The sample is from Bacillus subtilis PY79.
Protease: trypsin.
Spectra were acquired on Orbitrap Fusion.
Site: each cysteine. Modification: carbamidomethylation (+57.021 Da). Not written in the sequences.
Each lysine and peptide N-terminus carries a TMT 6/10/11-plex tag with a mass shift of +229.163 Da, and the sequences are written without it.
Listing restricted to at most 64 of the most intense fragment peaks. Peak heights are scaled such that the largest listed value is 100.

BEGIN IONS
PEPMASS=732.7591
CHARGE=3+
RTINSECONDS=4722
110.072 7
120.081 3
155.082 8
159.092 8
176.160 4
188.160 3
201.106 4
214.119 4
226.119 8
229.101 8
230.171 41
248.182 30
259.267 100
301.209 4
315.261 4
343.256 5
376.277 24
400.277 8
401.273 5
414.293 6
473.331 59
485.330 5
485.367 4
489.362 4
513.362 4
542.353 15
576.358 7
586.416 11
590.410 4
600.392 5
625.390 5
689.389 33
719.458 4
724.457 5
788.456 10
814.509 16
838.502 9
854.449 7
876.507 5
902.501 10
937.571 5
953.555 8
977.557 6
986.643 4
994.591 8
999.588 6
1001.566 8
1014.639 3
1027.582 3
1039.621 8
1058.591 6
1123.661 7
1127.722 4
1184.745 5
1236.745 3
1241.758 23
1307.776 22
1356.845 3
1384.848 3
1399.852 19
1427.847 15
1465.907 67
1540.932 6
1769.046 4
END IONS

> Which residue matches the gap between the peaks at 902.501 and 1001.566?
The distance between the peaks is 99.065, which fits the residue mass of valine (V), 99.068.

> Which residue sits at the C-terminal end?
It is lysine (K).

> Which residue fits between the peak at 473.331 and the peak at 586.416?
The difference is 113.085, which corresponds to leucine or isoleucine (L/I), residue mass 113.084.

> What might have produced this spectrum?
* AIAGM(ox)VNVGVPGAPMLPK, 0.99

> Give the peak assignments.
226.119 [int(PGA)], 230.171 [tag ion], 301.209 [b1], 376.277 [y1], 414.293 [b2], 473.331 [y2], 485.330 [b3], 542.353 [b4], 586.416 [y3], 625.390 [b5-CH4SO], 689.389 [b5], 724.457 [b6-CH4SO], 788.456 [b6], 814.509 [y5], 838.502 [b7-CH4SO], 902.501 [b7], 937.571 [b8-CH4SO], 994.591 [b9-CH4SO], 1001.566 [b8], 1039.621 [y8], 1058.591 [b9]

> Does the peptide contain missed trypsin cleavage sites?
Missed sites: 0.

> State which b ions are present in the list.
b1, b2, b3, b4, b5, b6, b7, b8 and b9.

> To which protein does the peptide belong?
NAD-dependent malic enzyme 3 (malS, O34389), residues 498 to 515.